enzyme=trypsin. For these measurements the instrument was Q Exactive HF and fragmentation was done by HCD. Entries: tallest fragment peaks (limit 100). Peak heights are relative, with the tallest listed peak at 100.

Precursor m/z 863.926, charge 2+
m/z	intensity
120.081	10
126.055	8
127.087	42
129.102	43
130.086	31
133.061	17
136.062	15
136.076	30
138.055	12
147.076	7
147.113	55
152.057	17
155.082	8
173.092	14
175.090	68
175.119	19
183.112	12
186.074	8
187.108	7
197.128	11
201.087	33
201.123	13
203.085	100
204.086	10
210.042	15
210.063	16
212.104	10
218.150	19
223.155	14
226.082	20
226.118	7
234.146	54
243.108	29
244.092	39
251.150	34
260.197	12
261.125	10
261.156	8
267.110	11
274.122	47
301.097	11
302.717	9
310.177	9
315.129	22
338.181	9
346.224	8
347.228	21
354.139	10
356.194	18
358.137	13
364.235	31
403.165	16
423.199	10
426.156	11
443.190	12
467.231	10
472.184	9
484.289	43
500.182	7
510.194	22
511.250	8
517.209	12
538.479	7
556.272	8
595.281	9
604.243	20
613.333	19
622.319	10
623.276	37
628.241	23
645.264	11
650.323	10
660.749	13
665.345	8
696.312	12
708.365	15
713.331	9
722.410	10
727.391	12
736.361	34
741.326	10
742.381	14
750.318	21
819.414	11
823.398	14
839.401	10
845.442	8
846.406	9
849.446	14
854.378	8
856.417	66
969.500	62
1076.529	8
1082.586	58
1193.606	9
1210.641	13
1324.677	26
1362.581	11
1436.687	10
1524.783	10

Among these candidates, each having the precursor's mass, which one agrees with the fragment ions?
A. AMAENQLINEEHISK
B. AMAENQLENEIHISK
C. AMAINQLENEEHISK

(A)

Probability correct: 0.99
Fragment annotation: 129.102 = y_1-H2O; 130.086 = y_1-NH3; 147.113 = y_1; 173.092 = internal AE-CO; 175.090 = a_2; 183.112 = internal IS-H2O; 201.087 = internal AE; 201.123 = internal IS; 203.085 = b_2; 204.086 = b_2 M+1; 223.155 = internal HI-CO; 226.082 = internal EN-H2O; 234.146 = y_2; 243.108 = internal NQ; 244.092 = internal EN; 251.150 = internal HI; 267.110 = internal EH; 274.122 = b_3; 315.129 = internal AEN; 338.181 = internal HIS; 347.228 = y_3; 356.194 = internal NQL; 403.165 = b_4; 443.190 = internal AENQ; 484.289 = y_4; 500.182 = b_5-NH3; 510.194 = internal NEEH; 517.209 = b_5; 613.333 = y_5; 628.241 = b_6-NH3; 645.264 = b_6; 741.326 = b_7-NH3; 742.381 = y_6; 819.414 = y_14-H2O++; 839.401 = y_7-NH3; 856.417 = y_7; 969.500 = y_8; 1082.586 = y_9; 1193.606 = y_10-NH3; 1210.641 = y_10; 1324.677 = y_11; 1436.687 = y_12-NH3; 1524.783 = y_13